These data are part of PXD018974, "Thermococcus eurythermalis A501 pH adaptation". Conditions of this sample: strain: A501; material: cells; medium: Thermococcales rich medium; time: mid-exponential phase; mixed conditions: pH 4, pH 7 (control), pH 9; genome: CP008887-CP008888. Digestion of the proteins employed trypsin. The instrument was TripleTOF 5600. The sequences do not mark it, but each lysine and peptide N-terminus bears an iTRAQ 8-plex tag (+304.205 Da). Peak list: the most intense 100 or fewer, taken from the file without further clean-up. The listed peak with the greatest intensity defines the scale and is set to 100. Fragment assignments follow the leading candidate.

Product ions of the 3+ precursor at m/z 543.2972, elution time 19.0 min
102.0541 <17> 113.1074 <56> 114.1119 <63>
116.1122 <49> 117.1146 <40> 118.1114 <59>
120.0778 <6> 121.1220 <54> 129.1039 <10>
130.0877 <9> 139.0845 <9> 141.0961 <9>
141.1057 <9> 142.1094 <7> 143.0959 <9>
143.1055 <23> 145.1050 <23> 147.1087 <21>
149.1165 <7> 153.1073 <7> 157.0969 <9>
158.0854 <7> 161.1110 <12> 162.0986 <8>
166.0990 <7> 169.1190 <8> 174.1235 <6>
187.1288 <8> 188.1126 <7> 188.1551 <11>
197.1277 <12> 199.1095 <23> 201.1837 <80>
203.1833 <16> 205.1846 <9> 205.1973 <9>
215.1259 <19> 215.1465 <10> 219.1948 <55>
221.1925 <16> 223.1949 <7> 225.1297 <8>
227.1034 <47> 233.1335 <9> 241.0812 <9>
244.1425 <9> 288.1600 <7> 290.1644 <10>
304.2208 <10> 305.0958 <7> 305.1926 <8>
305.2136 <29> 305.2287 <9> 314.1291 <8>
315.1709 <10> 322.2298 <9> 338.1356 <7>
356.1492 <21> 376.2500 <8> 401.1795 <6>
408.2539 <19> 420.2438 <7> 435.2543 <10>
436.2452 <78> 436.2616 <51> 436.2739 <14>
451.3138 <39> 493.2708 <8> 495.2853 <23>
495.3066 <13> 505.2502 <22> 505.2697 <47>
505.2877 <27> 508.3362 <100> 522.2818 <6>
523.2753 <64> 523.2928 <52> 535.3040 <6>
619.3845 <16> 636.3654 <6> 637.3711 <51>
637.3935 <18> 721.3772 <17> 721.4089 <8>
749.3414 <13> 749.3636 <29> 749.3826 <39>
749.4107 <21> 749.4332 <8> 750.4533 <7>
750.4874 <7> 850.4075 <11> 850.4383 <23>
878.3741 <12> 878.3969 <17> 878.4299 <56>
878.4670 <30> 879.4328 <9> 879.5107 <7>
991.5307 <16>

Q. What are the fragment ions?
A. 451.3138 = y1 +K, 508.3362 = y2 +G, 637.3711 = y3 +E, 750.4533 = y4 +L, 879.5107 = y5 +E, 436.2452 = b1 +M, 523.2928 = b2 +S, 749.3826 = b4 +PE, 878.4299 = b5 +E, 991.5307 = b6 +L, 619.3845 = y3-H2O, 505.2697 = b2-H2O, 408.2539 = a1, 495.2853 = a2, 721.3772 = a4, 850.4383 = a5, 314.1291 = int SPE, 338.1356 = int PEE-H2O, 356.1492 = int PEE, 102.0541 = E immonium, 305.2136 = intact tag, 113.1074 = reporter ion, 114.1119 = reporter ion, 116.1122 = reporter ion, 117.1146 = reporter ion, 118.1114 = reporter ion, 121.1220 = reporter ion, 879.4328 = b5 M+1

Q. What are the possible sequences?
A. MSPEELEGK
Assignment confidence: 0.99
Other contenders: none found